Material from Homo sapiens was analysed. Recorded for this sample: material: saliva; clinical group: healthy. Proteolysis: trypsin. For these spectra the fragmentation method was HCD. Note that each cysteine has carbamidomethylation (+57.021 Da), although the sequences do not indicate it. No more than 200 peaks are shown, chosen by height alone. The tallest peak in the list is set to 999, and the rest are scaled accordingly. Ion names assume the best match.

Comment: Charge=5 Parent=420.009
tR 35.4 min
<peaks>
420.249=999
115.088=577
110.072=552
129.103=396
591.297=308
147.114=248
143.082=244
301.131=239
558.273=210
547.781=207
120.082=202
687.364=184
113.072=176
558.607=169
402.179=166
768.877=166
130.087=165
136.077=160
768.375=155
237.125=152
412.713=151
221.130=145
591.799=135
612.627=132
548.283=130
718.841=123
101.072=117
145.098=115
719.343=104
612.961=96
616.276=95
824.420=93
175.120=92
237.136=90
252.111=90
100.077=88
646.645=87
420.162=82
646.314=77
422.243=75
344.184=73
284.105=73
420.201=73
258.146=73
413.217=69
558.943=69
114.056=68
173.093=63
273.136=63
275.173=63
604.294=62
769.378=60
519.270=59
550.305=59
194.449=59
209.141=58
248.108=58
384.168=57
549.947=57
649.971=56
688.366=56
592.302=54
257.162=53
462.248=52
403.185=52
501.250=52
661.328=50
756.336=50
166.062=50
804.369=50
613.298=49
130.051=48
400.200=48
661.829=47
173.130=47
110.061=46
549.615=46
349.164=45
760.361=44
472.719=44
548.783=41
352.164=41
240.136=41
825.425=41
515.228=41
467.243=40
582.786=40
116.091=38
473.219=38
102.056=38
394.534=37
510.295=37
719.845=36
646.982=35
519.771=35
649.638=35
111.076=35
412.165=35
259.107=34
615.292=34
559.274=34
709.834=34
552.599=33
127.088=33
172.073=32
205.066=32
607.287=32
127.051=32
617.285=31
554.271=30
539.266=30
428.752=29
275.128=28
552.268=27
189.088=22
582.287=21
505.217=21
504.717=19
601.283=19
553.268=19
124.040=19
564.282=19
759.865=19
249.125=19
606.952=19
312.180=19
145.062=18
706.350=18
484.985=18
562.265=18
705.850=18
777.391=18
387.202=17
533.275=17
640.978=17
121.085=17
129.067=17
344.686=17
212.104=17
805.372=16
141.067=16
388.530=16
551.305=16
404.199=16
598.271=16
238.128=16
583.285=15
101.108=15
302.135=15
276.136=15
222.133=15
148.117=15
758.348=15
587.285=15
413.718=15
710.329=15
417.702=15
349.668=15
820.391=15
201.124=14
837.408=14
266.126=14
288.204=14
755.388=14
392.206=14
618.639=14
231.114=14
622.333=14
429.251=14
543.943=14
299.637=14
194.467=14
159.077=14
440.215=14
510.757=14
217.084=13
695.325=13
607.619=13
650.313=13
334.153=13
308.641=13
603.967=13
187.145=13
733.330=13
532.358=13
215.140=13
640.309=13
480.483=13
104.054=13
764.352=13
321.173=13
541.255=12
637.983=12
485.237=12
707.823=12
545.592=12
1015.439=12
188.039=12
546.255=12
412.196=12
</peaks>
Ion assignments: 101.072: imm Q | 101.108: imm K | 110.072: imm H | 111.076: imm H isotope | 115.088: a2 | 116.091: a2 isotope | 120.082: imm F | 121.085: imm F isotope | 129.103: y1-H2O | 130.087: y1-NH3 | 136.077: imm Y | 143.082: b2 | 147.114: y1 | 148.117: y1 isotope | 257.162: y2-H2O | 258.146: y2-NH3 | 275.173: y2 | 344.184: y5++ | 344.686: y5++ isotope | 352.164: internal HVD | 384.168: internal TYH-H2O | 400.200: internal YHV | 402.179: internal TYH | 403.185: internal HHQ | 404.199: y6-NH3++ | 412.713: y6++ | 413.217: y6++ isotope | 413.718: y6++ 2nd isotope | 422.243: y3 | 462.248: y7++ | 473.219: internal ATYH | 485.237: y12+++ | 501.250: b9++ | 515.228: internal YHVD | 533.275: y4-NH3 | 541.255: internal HQFQ | 550.305: y4 | 551.305: y4 isotope | 582.786: y10-H2O++ | 583.285: y10-H2O++ isotope | 661.328: y11-NH3++ | 661.829: y11-NH3++ isotope | 687.364: y5 | 688.366: y5 isotope | 718.841: y12-NH3++ | 719.343: y12-NH3++ isotope | 719.845: y12-NH3++ 2nd isotope | 758.348: b7 | 768.375: y13-NH3++ | 768.877: y13-NH3++ isotope | 769.378: y13-NH3++ 2nd isotope | 824.420: y6 | 825.425: y6 isotope
Leading candidate: AATYHVDRSGN[Deamidated]VHHQFQK (prob. 80%) or AATYHVDR[Deamidated]SGNVHHQFQK (prob. 10%) or AATYHVDRSGNVHHQFQK at M+1 (prob. 5%)